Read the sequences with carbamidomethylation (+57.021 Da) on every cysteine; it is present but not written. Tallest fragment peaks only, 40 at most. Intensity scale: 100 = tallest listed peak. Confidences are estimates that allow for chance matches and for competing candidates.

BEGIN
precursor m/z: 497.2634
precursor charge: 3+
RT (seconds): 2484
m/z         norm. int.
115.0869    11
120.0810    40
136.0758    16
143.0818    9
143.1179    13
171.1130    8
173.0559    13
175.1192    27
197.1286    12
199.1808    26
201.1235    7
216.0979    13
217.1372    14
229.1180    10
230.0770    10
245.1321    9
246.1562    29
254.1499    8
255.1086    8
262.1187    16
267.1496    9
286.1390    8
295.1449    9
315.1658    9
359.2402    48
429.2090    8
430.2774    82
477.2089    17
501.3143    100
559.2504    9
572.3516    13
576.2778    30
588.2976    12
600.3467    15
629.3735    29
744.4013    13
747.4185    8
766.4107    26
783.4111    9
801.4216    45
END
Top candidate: FNSQVLGDGAAAIAR
Estimated confidence: 99%
Mods: none
Formula: C64H104N20O21
Theoretical neutral mass: 1488.7685 Da
Backbone bonds with an ion: 12 of 14
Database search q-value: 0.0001
Protein's organism: Synechocystis sp.
Measured neutral mass: 1488.768 Da
Residues the ladder does not order: F1-N2, S3-Q4
Assignments: {"y1": 175.1192, "y2": 246.1562, "y3": 359.2402, "y4": 430.2774, "y5": 501.3143, "y6": 572.3516, "y7": 629.3735, "y8": 744.4013, "y9": 801.4216, "b2": 262.1187, "b4": 477.2089, "b5": 576.2778, "y9-H2O": 783.4111, "b5-NH3": 559.2504, "internal AA-CO": 115.0869, "internal AA": 143.0818, "internal LG-CO": 143.1179, "internal LG": 171.1130, "internal GD": 173.0559, "internal SQ": 216.0979, "internal GDG": 230.0770, "internal LGD": 286.1390, "internal SQV": 315.1658, "internal NSQV": 429.2090, "immonium F": 120.0810}

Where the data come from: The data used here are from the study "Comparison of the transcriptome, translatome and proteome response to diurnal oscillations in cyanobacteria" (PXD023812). Sample source (organism): Synechocystis sp. PCC 6803 substr. GT-I. Sample conditions: strain: PCC 6803 substrain GT-I; material: cells; medium: BG-11; setting: turbidostat photobioreactor, artificial day-night light regime, 7% CO2. Protease used: trypsin. Instrument: Q Exactive HF, HCD.